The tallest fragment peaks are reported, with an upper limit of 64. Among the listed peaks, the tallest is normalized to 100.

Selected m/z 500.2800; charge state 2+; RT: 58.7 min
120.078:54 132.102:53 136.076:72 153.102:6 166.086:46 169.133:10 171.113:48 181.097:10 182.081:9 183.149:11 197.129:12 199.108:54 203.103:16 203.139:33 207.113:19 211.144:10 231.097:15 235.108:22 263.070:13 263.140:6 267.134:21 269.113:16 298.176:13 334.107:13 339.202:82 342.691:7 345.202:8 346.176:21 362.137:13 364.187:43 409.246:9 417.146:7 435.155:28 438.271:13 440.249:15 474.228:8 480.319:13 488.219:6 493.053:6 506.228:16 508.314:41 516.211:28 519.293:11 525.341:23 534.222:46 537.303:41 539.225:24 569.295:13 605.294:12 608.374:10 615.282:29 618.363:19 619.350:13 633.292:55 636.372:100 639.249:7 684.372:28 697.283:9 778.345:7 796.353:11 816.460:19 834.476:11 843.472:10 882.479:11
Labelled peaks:
- 166.09: y1
- 267.13: y2
- 364.19: y3
- 197.13: b2
- 298.18: b3
- 508.31: b5
- 636.37: b6
- 834.48: b8
- 346.18: y3-H2O
- 684.37: y6-H2O
- 882.48: y8-H2O
- 618.36: b6-H2O
- 619.35: b6-NH3
- 816.46: b8-H2O
- 169.13: a2
- 480.32: a5
- 608.37: a6
- 339.20: internal-PIQ
- 409.25: internal-PTPI
- 440.25: internal-TPIQ
- 537.30: internal-PTPIQ
Best hit: VPTPIQPTF
Est. probability: 99%
Modified residues: none
Molecular formula: C48H74N10O13
Matched intensity: 40%
Measured neutral mass: 998.545 Da
Another precursor seems to contribute: TAM[+15.9949]DVVYAL (2+), giving y1 132.10, y2 203.14, b4 435.16, b5 534.22, b6 633.29, b7 796.35

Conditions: Sample source (organism): Homo sapiens. Recorded for this sample: strain: C1R.B*35:01; material: B-lymphoblastoid cells; genotype: transfected with HLA-B*35:01; treatment: uninfected; extract: HLA class I peptides immunopurified with W6/32 antibody; fraction: pool 9. Peptides analyzed as is, no protease digest. These spectra were measured on Q Exactive.